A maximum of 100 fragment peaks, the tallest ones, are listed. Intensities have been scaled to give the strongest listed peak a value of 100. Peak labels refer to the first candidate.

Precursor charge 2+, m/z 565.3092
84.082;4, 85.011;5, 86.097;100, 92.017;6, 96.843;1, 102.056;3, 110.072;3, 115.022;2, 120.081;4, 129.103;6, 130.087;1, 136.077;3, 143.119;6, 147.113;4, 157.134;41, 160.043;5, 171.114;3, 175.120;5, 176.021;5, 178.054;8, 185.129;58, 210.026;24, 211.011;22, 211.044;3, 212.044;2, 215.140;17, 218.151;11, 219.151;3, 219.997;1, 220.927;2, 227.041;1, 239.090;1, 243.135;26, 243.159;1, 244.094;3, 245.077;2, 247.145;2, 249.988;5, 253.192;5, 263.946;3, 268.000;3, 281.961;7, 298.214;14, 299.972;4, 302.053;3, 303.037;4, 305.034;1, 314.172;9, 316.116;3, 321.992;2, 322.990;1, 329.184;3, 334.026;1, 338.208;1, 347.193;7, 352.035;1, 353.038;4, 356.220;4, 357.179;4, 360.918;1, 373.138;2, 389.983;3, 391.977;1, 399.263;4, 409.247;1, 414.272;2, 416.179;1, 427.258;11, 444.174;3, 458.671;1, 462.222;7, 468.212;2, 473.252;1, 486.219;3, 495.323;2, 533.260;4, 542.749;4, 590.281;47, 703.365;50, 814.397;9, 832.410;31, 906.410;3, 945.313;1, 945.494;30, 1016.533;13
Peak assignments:
m/z 84.082: immonium K-NH3
m/z 86.097: immonium L/I
m/z 102.056: immonium E
m/z 129.103: y1-H2O
m/z 130.087: y1-NH3
m/z 143.119: internal-LG-CO
m/z 147.113: y1
m/z 157.134: a2
m/z 171.114: internal-LG
m/z 185.129: b2
m/z 215.140: internal-LE-CO
m/z 218.151: y2
m/z 243.135: internal-LE
m/z 244.094: internal-GAD
m/z 245.077: internal-DE
m/z 298.214: b3
m/z 314.172: internal-ALE
m/z 316.116: internal-ADE
m/z 329.184: y3-H2O
m/z 338.208: internal-LEL-H2O
m/z 347.193: y3
m/z 356.220: internal-LEL
m/z 357.179: internal-LGAD
m/z 373.138: internal-GADE
m/z 399.263: a4
m/z 409.247: b4-H2O
m/z 427.258: b4
m/z 462.222: y4
m/z 473.252: y9++
m/z 533.260: y5
m/z 590.281: y6
m/z 703.365: y7
m/z 814.397: y8-H2O
m/z 832.410: y8
m/z 945.494: y9
m/z 1016.533: y10
Proposed peptides:
- LALELGADEAK - very strong, 99%
PTMs: none
Error: +1.1 ppm
Share of listed intensity explained: 75%
Backbone bonds with an ion: 10 of 10
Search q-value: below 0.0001
Observed mass: 1128.604 Da
Order not fixed by the main ion series: none

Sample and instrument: Peptides were generated by digestion with trypsin. Acquired on Q Exactive.